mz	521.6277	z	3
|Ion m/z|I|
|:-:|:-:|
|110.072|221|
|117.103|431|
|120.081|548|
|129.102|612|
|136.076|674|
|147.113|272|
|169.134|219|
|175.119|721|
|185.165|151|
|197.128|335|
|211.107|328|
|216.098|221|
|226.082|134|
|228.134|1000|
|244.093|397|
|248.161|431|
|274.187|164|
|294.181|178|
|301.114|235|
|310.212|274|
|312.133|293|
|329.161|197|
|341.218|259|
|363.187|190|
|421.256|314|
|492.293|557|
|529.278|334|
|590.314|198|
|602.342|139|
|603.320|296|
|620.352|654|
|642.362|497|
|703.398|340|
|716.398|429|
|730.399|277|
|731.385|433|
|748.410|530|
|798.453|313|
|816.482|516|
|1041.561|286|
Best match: YDKPVLVQQAFVR
Match probability: 0.99
Mods: none
Formula: C73H115N19O19
Monoisotopic mass: 1561.8617 Da
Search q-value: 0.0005
Neutral mass: 1561.861 Da
Residues whose order the peaks leave open: Y1-L6
What each peak is:
y1 175.119
y2 274.187
y3 421.256
y4 492.293
y5 620.352
y6 748.410
b6 716.398
y6-NH3 731.385
internal-PVL 310.212
internal-LVQ 341.218
F immonium 120.081
Y immonium 136.076

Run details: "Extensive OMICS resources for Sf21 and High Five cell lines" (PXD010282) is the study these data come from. Organisms in this study: Spodoptera frugiperda and Trichoplusia ni. Recorded for this sample: strain: Sf21; material: cells; extract: tryptic peptides, high pH reversed-phase prefractionated; method: MaxQuant Andromeda peak list, HCD FTMS. The proteins had been digested by trypsin. Multiply charged fragments may be listed at their singly charged m/z, since the data were charge-deconvoluted.